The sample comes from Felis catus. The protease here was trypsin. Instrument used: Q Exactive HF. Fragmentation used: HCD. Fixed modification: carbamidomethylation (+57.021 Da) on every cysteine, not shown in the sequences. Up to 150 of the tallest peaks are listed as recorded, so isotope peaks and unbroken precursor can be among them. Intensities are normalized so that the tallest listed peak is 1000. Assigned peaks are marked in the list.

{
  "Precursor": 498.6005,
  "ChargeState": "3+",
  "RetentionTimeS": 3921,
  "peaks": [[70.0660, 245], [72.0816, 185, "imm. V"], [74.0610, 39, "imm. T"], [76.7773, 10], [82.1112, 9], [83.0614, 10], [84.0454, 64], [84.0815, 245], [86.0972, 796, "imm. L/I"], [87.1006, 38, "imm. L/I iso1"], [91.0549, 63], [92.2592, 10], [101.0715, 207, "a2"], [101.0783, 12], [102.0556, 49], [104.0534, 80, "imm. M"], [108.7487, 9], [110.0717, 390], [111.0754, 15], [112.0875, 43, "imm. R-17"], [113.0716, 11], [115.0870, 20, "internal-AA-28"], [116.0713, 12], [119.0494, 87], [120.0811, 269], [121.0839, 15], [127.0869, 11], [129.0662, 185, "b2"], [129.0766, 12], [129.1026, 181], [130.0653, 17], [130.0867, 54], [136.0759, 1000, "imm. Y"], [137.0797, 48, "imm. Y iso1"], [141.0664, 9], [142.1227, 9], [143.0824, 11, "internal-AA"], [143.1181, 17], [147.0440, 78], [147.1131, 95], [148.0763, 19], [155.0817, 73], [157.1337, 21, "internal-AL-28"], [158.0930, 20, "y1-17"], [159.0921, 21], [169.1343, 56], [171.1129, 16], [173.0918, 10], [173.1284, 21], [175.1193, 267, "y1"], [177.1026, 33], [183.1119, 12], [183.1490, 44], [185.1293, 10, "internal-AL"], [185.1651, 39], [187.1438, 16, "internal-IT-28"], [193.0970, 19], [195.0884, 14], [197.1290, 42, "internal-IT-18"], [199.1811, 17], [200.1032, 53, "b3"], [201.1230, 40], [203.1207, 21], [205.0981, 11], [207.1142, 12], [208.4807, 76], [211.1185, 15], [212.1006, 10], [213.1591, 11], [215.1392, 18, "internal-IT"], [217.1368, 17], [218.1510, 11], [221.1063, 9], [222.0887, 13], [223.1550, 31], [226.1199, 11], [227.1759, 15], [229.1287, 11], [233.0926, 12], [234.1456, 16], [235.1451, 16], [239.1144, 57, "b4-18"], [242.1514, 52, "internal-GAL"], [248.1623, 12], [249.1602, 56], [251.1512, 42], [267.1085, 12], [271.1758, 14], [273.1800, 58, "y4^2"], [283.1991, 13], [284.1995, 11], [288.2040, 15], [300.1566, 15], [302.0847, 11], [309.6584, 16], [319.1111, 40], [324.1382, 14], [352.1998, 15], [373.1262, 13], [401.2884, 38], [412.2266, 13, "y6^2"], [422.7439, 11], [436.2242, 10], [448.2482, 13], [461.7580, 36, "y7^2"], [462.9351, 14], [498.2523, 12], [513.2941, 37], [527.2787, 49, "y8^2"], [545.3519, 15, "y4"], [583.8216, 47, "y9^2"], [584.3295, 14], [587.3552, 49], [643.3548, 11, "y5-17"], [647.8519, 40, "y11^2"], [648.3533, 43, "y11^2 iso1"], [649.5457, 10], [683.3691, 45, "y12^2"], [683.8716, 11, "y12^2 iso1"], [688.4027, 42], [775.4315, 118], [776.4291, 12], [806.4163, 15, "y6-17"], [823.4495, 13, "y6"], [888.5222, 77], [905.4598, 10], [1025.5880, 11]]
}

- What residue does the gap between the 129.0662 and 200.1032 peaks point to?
  The observed gap, 71.0370, agrees with the residue mass of alanine (A), 71.0371.

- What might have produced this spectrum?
  GAAGALMVYDITRR
Est. probability: 99%
Not ruled out: none